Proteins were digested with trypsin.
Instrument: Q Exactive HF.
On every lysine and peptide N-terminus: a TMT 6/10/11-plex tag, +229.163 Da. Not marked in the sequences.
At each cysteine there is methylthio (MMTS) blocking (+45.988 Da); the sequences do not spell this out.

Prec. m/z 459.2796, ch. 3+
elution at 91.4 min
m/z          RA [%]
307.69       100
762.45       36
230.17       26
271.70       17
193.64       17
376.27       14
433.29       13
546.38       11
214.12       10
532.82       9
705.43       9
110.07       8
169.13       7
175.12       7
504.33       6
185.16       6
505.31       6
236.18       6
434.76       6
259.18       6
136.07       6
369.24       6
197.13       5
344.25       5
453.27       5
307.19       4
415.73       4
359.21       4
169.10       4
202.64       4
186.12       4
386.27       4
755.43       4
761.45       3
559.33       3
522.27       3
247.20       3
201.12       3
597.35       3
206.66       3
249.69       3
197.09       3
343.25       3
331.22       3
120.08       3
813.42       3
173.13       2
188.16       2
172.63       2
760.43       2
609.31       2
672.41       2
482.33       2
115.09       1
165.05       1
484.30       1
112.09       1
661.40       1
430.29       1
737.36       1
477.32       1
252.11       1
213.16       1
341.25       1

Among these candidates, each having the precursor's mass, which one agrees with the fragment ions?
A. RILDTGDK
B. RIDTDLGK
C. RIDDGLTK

RIDTDLGK, labeled B.

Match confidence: firm
Annotation: immonium R-NH3 112.09, b1^2+ 193.64, whole tag 230.17, b3^2+ 307.69, y1 376.27, b1 386.27, b5^2+ 415.73, y2 433.29, prec-H2O^3+ 453.27, b2-NH3 482.33, y3 546.38, b3-NH3 597.35, y4 661.40, y5 762.45, b5-NH3 813.42